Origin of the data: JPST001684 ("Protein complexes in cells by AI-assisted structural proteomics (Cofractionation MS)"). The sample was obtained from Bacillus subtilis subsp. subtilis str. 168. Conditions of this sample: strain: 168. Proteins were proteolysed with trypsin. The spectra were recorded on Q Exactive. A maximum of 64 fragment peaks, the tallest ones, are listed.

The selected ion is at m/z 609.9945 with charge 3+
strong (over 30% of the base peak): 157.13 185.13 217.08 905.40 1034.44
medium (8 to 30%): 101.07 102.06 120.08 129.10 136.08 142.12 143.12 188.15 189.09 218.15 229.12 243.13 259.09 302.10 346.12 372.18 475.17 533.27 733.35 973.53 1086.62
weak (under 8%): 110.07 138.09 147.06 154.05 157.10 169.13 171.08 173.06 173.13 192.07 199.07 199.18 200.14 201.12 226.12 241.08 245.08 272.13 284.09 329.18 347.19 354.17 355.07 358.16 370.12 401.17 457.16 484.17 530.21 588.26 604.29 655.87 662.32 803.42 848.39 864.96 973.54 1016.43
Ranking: {"VGDEVEIIGLQE(+14.02)E(+14.02)NKK": 0.30}
Labelled peaks: Q immonium 101.07, E immonium 102.06, a2 129.10, b2 157.10, b3 272.13, y5-H2O^2+ 329.18, b4 401.17, y11-H2O^2+ 655.87, y6 803.42, y15^2+ 864.96, y8 973.53, y9 1086.62